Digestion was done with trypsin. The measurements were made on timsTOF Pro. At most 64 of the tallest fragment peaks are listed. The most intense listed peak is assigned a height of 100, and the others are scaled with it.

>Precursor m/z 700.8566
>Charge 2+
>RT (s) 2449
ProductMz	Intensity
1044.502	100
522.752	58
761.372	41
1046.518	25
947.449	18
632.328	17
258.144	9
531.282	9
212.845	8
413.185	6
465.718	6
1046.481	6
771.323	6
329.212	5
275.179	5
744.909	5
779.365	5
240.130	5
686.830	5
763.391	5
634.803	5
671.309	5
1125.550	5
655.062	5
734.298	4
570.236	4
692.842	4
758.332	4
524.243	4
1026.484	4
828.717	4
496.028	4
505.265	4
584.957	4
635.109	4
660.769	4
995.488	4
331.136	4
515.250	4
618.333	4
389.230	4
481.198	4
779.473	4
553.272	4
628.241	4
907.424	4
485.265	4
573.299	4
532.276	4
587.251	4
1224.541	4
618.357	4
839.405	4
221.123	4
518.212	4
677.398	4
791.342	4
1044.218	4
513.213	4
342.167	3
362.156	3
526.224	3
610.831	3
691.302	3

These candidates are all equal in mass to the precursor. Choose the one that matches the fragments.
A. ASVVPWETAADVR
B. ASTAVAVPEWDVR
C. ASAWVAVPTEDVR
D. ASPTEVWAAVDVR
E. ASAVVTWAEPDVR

A

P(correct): 0.99
Assigned peaks: {"240.130": "b3-H2O", "258.144": "b3", "465.718": "y8-NH3²⁺", "522.752": "y9²⁺", "531.282": "y5", "632.328": "y6", "761.372": "y7", "947.449": "y8", "1026.484": "y9-H2O", "1044.502": "y9", "1125.550": "y10-H2O"}